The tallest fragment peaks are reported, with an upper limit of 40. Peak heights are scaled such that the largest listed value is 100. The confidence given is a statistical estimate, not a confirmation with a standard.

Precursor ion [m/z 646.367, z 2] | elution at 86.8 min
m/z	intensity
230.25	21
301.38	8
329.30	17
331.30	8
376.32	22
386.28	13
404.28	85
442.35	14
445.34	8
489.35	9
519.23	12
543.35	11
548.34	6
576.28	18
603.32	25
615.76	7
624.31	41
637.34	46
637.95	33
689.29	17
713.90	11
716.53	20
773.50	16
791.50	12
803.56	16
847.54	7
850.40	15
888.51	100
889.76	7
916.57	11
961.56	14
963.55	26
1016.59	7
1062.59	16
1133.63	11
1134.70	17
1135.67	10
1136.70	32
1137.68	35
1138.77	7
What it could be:
- [+229.1629]-VLTVMN[+0.9840]QTR (very strong)
PTMs: a TMT 6/10/11-plex tag on the N-terminus and deamidation on N6
Molecular formula: C52[13C]4H99N14[15N]O17S
Bond coverage: 6 of 8
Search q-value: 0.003
Order not fixed by the main ion series: V4-M5, T8-R9
Annotation: 301.38 a1, 329.30 b1, 386.28 y3-H2O, 404.28 y3, 442.35 b2, 519.23 y4, 543.35 b3, 637.34 p-H2O 2+, 773.50 b5, 850.40 y7, 888.51 b6, 963.55 y8, 1016.59 b7

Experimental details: Sample organism: Paratrimastix pyriformis. Recorded for this sample: material: cells; tmt channels: differential centrifugation subcellular fractions (LOPIT). Proteolysis: trypsin. The peptide ions were fragmented by CID; the mass spectrometer was Orbitrap Fusion. Fragment tolerance: 0.5 m/z.